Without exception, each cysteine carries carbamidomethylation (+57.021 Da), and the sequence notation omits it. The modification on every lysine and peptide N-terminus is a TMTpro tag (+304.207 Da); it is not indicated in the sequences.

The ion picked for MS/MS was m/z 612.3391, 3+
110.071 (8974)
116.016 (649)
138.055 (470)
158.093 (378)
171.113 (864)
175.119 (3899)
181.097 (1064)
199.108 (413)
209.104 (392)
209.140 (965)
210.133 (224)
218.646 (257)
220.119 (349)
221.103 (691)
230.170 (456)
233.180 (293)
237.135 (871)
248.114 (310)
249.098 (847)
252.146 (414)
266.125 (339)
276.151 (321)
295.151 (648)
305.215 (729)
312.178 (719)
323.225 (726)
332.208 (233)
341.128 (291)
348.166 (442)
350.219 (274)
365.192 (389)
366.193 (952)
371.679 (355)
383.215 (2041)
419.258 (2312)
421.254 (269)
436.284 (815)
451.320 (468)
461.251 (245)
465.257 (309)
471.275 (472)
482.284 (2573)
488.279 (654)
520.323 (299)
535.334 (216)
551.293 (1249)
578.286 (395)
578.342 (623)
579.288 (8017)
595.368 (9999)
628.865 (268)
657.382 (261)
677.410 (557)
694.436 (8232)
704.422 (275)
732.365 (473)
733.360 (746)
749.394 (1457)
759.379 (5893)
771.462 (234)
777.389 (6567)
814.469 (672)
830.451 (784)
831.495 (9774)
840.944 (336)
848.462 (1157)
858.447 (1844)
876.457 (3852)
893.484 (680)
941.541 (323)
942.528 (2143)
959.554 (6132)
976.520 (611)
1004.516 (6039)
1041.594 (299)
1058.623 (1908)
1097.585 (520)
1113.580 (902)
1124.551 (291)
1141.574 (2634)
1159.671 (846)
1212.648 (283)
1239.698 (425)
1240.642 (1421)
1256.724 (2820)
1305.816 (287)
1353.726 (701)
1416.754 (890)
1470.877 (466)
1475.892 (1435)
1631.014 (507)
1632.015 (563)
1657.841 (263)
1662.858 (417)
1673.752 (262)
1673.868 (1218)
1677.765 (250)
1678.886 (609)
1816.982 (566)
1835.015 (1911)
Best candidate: NCPTVQHVLVAHR
Confidence: 0.99
Modified residues: only the fixed ones
Molecular formula: C73[13C]7H132N24[15N]2O21S
Theoretical neutral mass: 1833.9957 Da
Backbone bonds with an ion: 12 of 12
Protein match: Acetyl-coenzyme A synthetase (Acss1, D3ZZN3)
Fragment ions: 110.071 = immonium H, 158.093 = y1-NH3, 171.113 = int VA, 175.119 = y1, 181.097 = int PT-H2O, 199.108 = int PT, 209.104 = int AH, 209.140 = int HV-CO, 237.135 = int HV, 266.125 = int QH, 295.151 = y2-NH3, 305.215 = tag ion, 312.178 = y2, 350.219 = int HVL, 365.192 = int VQH, 383.215 = y3, 419.258 = b1, 421.254 = int LVAH, 465.257 = y4-NH3, 482.284 = y4, 551.293 = a2, 578.342 = y5-NH3, 579.288 = b2, 595.368 = y5, 628.865 = y11++, 677.410 = y6-NH3, 694.436 = y6, 749.394 = a4, 759.379 = b4-H2O, 777.389 = b4, 814.469 = y7-NH3, 831.495 = y7, 848.462 = a5, 858.447 = b5-H2O, 876.457 = b5, 942.528 = y8-NH3, 959.554 = y8, 976.520 = a6, 1004.516 = b6, 1041.594 = y9-NH3, 1058.623 = y9, 1113.580 = a7, 1124.551 = b7-NH3, 1141.574 = b7, 1159.671 = y10, 1212.648 = a8, 1239.698 = y11-NH3, 1240.642 = b8, 1256.724 = y11, 1353.726 = b9, 1416.754 = y12, 1835.015 = precursor

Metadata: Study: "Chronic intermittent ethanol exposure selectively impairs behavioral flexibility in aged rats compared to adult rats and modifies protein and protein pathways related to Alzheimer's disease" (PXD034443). Species sampled: Rattus norvegicus. Conditions of this sample: material: hippocampus; time: young adult (8 weeks old at start); tmt mix: ethanol gavage and water gavage rats; fraction: 4. Proteins were cut into peptides with trypsin. The instrument was Q Exactive HF.